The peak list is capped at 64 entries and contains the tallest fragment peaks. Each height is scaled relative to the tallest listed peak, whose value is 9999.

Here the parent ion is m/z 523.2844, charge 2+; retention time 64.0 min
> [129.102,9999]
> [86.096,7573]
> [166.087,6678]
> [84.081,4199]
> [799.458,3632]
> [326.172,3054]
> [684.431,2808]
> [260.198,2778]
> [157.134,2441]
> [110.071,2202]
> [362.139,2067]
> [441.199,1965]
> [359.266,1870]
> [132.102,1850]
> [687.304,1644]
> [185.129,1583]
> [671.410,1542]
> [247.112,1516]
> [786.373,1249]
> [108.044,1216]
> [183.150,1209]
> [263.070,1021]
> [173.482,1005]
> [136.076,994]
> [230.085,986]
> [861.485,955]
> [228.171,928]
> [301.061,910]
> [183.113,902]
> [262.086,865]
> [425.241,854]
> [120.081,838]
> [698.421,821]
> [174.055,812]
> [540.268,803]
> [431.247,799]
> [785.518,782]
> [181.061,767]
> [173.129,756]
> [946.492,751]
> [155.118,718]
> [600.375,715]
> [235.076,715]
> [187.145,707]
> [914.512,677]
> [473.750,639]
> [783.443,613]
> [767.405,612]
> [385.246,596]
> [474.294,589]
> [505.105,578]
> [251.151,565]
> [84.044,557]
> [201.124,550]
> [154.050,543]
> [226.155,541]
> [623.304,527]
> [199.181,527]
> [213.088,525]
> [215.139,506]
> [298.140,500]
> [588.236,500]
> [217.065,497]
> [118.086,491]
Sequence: VM[Oxidation]DPIDVKI
Chance of being right: 98%
Molecular formula: C46H80N10O15S
Monoisotopic mass: 1044.5525 Da
Explained intensity: 44%
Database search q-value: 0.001
Measured neutral mass: 1044.554 Da
Fragment assignments: [(132.102, "y1"), (260.198, "y2"), (359.266, "y3"), (474.294, "y4"), (684.431, "y6"), (799.458, "y7"), (946.492, "y8"), (473.750, "y8++"), (247.112, "b2"), (362.139, "b3"), (687.304, "b6"), (786.373, "b7"), (183.113, "b2-CH4SO"), (298.140, "b3-CH4SO"), (623.304, "b6-CH4SO"), (326.172, "DPI internal"), (425.241, "PIDV internal"), (441.199, "DPID internal"), (84.081, "Imm-K-NH3"), (86.096, "Imm-L/I")]

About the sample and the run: The biological material was derived from Homo sapiens. The sample: run type: fraction series; strain: SK-N-MC expressing HLA-A*02:01; material: cells; health: Ewing sarcoma; treatment: interferon gamma; dose: 100 IU/mL; time: 24 h; extract: HLA class I peptides (bb7.2 immunoprecipitation); fraction: 4. These are peptides measured without any protease digest. Fragmentation was carried out by HCD, with Orbitrap Fusion as the instrument.